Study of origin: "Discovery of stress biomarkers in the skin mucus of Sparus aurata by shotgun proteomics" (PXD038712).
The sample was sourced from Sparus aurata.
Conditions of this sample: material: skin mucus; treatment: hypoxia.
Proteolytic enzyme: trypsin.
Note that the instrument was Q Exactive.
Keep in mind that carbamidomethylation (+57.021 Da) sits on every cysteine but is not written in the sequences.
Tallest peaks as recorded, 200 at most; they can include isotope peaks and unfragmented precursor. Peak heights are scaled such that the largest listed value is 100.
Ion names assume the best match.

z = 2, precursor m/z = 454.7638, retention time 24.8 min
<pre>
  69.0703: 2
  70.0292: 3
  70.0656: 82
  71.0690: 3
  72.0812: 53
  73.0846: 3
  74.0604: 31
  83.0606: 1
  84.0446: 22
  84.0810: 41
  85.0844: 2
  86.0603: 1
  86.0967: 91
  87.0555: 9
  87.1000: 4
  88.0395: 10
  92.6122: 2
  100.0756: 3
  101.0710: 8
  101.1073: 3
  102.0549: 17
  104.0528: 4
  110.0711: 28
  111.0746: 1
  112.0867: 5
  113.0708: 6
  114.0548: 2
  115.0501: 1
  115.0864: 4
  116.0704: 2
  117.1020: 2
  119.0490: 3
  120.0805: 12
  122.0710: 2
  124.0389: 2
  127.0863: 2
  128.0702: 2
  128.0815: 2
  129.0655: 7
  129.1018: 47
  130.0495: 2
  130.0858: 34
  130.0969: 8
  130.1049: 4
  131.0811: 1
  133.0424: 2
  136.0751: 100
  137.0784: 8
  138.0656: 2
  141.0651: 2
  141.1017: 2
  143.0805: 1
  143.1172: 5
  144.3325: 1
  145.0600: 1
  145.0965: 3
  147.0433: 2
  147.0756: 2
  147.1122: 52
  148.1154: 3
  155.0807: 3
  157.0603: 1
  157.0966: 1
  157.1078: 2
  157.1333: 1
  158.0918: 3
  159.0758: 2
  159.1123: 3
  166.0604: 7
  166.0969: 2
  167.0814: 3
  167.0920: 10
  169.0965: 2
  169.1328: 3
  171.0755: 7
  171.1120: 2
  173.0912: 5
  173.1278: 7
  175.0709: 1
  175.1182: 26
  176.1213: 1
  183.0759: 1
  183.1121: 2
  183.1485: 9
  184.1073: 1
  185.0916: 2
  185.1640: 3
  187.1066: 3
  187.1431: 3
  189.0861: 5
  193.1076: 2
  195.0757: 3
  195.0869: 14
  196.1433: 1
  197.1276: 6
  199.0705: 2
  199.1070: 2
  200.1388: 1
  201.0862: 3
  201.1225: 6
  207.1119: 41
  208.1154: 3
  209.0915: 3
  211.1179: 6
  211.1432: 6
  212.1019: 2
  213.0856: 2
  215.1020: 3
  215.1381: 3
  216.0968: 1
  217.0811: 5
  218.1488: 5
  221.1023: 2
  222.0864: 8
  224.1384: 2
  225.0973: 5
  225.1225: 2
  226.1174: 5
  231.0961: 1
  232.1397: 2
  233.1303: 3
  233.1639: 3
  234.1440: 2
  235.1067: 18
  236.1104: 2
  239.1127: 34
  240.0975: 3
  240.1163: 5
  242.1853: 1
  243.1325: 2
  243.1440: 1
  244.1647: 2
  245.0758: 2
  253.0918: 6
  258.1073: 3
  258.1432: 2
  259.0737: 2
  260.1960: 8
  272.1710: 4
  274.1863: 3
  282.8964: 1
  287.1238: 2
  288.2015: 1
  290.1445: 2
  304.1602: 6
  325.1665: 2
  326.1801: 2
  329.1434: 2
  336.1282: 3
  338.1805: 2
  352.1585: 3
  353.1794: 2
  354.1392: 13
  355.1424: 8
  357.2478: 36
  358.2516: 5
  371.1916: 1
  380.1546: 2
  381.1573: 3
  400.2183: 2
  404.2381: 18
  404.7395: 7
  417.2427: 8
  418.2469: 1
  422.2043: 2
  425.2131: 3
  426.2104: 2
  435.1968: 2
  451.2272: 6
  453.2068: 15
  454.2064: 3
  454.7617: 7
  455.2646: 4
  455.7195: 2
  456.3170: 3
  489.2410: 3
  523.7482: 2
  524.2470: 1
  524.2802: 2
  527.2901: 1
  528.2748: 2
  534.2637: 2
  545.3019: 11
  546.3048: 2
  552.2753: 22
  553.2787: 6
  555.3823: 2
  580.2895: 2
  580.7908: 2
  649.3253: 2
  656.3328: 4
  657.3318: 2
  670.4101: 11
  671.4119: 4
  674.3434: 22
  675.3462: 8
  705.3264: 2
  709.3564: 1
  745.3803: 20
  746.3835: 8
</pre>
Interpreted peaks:
70.0656: immonium P
71.0690: immonium P 13C
72.0812: immonium V
73.0846: immonium V 13C
74.0604: a1
84.0810: immonium K-NH3
85.0844: immonium K-NH3 13C
86.0967: immonium L/I
87.1000: immonium L/I 13C
88.0395: immonium D
101.1073: immonium K
110.0711: immonium H
111.0746: immonium H 13C
129.1018: y1-H2O
130.0858: y1-NH3
147.1122: y1
148.1154: y1 13C
169.1328: int. VP-CO
183.1485: int. PL-CO
187.1066: int. DV-CO
197.1276: int. VP
211.1179: a2
211.1432: int. PL
215.1020: int. DV
221.1023: b2-H2O
225.0973: int. HD-CO
239.1127: b2
240.1163: b2 13C
242.1853: y2-H2O
253.0918: int. HD
260.1960: y2
325.1665: b6^2+
336.1282: b3-H2O
352.1585: int. HDV
354.1392: b3
357.2478: y3
358.2516: y3 13C
404.2381: y7^2+
404.7395: y7^2+ 13C
435.1968: b4-H2O
451.2272: int. HDVV
454.7617: parent^2+
455.2646: parent^2+ 13C
524.2802: a5
534.2637: b5-H2O
552.2753: b5
553.2787: b5 13C
555.3823: y5
649.3253: b6
670.4101: y6
671.4119: y6 13C
Leading candidate: THDVVPLK
Chance of being right: 0.99
PTMs: none
Molecular formula: C41H69N11O12
Calculated monoisotopic mass: 907.5127 Da
Precursor error: +0.4 ppm
Matched intensity: 51%
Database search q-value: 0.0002
Residues whose order the peaks leave open: none
Probably co-isolated: YAEQLER (2+, m/z 454.73): y1 175.1182, b2 235.1067, y2 304.1602, y3 417.2427, y4 545.3019, y5 674.3434, y6 745.3803